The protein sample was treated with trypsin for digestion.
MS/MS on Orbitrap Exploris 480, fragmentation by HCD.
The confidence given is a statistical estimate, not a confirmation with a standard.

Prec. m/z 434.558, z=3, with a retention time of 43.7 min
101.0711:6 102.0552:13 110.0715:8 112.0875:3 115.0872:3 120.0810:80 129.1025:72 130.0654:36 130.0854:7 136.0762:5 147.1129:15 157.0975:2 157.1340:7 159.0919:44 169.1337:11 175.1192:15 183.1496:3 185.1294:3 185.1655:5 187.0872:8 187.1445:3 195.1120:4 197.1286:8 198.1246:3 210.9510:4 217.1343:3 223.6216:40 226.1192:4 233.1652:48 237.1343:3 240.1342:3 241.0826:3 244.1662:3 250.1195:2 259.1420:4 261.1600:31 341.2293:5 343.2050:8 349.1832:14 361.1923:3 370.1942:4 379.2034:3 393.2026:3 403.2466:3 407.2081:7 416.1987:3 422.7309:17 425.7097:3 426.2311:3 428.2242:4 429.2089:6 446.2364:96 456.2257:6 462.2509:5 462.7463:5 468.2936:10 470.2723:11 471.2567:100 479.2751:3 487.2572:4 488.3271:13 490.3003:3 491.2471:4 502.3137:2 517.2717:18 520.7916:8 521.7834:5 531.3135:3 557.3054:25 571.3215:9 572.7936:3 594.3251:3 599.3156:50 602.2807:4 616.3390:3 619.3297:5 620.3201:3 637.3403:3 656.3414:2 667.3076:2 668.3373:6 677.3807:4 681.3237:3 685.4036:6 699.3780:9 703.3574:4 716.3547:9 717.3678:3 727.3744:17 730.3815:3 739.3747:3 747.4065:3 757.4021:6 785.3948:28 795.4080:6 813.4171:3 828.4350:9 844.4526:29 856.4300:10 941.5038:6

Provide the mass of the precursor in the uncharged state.
1300.652 Da, obtained as 3 × (m/z − 1.00728).

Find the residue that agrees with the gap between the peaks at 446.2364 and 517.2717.
Gap of 71.0353 observed, consistent with residue mass 71.0371 for alanine (A).

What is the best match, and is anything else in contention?
RIAEEWAPSSR (very strong, 99%)

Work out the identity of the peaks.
[(102.0552, "immonium E"), (112.0875, "immonium R-17"), (159.0919, "immonium W"), (175.1192, "y1"), (223.6216, "y4^2"), (259.1420, "y5^2"), (341.2293, "b3"), (349.1832, "y3"), (393.2026, "b6^2"), (428.2242, "y4-18"), (429.2089, "y4-17"), (446.2364, "y4"), (470.2723, "b4"), (517.2717, "y5"), (571.3215, "a5"), (599.3156, "b5"), (703.3574, "y6"), (757.4021, "a6"), (785.3948, "b6"), (828.4350, "a7"), (856.4300, "b7")]

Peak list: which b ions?
b3, b4, b5, b6 and b7.

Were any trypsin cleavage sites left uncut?
1 (after R1).

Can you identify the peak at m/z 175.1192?
Ion y1 is the peak at m/z 175.1192: the last residue (R), charge 1+.

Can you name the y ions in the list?
y1, y3, y4, y5 and y6.